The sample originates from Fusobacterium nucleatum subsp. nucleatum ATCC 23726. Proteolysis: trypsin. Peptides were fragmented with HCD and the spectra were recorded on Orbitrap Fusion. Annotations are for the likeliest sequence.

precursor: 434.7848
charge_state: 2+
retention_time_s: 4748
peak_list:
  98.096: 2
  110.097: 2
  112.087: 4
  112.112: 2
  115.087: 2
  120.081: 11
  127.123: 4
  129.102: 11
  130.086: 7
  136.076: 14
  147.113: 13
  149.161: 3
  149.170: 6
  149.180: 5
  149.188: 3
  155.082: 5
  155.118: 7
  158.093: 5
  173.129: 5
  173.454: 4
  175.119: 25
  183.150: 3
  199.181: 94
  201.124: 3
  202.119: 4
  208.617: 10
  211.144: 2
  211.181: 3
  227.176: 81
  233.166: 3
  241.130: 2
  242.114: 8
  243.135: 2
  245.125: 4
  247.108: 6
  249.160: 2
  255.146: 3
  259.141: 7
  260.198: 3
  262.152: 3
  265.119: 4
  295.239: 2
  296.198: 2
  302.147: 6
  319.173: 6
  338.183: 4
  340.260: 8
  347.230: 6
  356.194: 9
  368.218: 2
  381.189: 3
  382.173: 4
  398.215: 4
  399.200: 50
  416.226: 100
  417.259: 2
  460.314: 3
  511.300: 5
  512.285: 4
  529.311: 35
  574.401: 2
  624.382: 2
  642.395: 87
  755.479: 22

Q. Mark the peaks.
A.
y1 +R	175.119
y2 +S	262.152
y3 +G	319.173
y4 +P	416.226
y4²⁺	208.617
y5 +L	529.311
y6 +L	642.395
y7 +L	755.479
b2 +IL	227.176
b3 +L	340.260
y1-NH3	158.093
y2-NH3	245.125
y3-NH3	302.147
y4-H2O	398.215
y4-NH3	399.200
y5-H2O	511.300
y5-NH3	512.285
y6-H2O	624.382
a2	199.181
int PG	155.082
int LP-CO	183.150
int LP	211.144
int PGS	242.114
imm(R-NH3)	112.087

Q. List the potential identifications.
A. ILLLPGSR
Certainty: 0.99

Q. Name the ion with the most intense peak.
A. The peak at m/z 416.226 is the ion y4, which here means the last 4 residues (PGSR), charge 1+.

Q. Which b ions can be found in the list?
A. b2 and b3.

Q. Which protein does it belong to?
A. Lipid-A-disaccharide synthase (lpxB, D5RAK6), residues 177 to 184.